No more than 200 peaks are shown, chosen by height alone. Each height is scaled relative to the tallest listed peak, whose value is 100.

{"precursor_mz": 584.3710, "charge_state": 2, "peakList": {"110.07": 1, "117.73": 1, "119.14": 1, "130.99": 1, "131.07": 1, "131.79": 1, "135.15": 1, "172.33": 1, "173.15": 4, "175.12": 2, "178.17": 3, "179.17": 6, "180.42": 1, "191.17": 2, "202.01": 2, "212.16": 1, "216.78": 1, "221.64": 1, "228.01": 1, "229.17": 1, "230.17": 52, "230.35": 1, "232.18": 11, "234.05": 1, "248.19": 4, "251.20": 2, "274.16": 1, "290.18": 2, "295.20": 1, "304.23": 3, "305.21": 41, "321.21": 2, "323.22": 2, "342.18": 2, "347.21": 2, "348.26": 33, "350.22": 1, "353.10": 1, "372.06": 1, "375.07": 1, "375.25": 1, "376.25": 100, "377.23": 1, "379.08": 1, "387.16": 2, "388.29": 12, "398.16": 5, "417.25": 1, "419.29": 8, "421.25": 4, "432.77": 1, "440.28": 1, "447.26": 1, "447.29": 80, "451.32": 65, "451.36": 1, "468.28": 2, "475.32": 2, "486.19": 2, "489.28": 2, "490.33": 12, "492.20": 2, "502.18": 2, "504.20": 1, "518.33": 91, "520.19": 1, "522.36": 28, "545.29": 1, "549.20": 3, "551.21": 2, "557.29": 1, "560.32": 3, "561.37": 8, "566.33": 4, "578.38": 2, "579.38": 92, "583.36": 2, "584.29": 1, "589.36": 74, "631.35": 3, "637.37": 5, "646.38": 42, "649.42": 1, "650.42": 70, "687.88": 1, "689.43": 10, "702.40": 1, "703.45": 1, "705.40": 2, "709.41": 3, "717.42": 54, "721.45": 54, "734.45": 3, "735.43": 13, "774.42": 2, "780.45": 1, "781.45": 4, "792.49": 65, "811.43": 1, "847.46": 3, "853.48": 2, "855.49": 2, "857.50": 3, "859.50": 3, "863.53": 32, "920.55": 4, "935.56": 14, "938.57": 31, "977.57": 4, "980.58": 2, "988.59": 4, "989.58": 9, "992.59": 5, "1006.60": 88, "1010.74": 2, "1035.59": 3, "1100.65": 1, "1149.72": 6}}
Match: [TMTpro]-AAAAGAK[TMTpro], 99%
Modifications: a TMTpro tag on the N-terminus and a TMTpro tag on K7; Chemical formula: C39[13C]14H92N10[15N]4O14; Calculated mass: 1166.7269 Da; Error: +0.5 ppm; Matched intensity: 67%; Cleavages seen: 6 of 6; Precursor neutral mass: 1166.727 Da
Annotated peaks: tag reporter = 135.15; intact tag = 305.21; a1 = 348.26; b1 = 376.25; a2 = 419.29; b2 = 447.29; y1 = 451.32; a3 = 490.33; b3 = 518.33; y2 = 522.36; y3-18 = 561.37; y3 = 579.38; b4 = 589.36; b5 = 646.38; y4 = 650.42; a6 = 689.43; b6 = 717.42; y5 = 721.45; y6 = 792.49

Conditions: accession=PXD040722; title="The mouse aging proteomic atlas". The biological source of the sample is Mus musculus. Experimental condition: strain: C57BL/6J; genotype: wild type; mixed in run: ages 6, 15, 24 and 30 months. Enzyme: trypsin. Measured on Orbitrap Fusion Lumos.